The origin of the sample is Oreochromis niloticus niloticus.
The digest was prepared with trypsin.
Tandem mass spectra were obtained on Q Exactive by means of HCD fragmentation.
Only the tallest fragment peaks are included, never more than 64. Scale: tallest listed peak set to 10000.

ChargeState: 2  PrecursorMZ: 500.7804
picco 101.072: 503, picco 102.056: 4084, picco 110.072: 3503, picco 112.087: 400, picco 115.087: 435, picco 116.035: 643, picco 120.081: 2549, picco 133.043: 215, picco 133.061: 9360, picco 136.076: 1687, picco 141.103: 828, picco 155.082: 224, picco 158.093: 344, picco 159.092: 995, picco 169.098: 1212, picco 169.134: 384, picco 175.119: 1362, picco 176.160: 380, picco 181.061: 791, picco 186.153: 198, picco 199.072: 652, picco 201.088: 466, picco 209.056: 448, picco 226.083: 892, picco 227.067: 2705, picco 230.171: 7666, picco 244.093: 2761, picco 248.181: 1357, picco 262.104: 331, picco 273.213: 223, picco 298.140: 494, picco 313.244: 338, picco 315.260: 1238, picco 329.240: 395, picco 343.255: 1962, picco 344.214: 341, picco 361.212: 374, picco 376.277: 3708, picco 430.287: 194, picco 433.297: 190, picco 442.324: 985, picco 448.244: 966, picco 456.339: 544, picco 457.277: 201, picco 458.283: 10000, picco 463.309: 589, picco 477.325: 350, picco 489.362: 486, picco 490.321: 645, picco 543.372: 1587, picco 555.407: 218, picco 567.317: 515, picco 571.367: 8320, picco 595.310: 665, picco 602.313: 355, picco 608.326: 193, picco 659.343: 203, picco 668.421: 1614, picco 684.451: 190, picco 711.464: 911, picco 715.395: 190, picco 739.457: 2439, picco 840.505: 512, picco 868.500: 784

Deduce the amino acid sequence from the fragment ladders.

The precursor ion (m/z 500.7804, charge 2+) has a neutral mass of 999.546 Da.

The b series goes from the N-terminus, and its starting value is a proton (1.007):
b1 343.255: +342.248 = L/I with the terminal +229.16
b2 458.283: +115.028 = D
b3 571.367: +113.084 = L/I
b4 668.421: +97.054 = P
b5 739.457: +71.036 = A
b6 868.500: +129.043 = E
MH+ - H2O - last b ion: 114.04 = N

(+229.16)-IDLPAEN, calculated mass 999.544 Da, is the peptide that was matched. Caveat: nothing in these steps tells L from I.

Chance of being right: 98%
Fragment annotation:
133.061	y1
262.104	y2
343.255	b1
458.283	b2
571.367	b3
668.421	b4
739.457	b5
868.500	b6
116.035	y1-NH3
244.093	y2-H2O
315.260	a1
430.287	a2
543.372	a3
711.464	a5
840.505	a6
141.103	internal PA-CO
169.098	internal PA
201.088	internal AE
298.140	internal PAE
102.056	Imm-E
230.171	cleaved tag